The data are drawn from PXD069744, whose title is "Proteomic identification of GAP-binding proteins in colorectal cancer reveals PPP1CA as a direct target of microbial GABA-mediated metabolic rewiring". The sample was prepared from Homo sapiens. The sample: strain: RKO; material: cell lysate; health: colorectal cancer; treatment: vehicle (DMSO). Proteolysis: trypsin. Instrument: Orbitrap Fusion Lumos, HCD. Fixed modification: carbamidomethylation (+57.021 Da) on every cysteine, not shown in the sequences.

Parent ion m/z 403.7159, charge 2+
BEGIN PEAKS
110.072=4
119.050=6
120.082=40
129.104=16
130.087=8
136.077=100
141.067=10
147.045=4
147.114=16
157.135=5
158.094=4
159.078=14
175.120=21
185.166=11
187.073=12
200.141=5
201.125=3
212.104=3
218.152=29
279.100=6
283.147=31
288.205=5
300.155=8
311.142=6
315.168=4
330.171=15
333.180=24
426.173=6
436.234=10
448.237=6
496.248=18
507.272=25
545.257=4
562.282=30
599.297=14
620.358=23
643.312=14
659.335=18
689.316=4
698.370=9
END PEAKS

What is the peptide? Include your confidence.
GELANFR
P(correct): 95%

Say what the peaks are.
120.082 (imm(F)), 507.272 (y4), 620.358 (y5), 175.120 (y1), 159.078 (a2), 187.073 (b2), 436.234 (y3), 300.155 (b3), 158.094 (y1-17)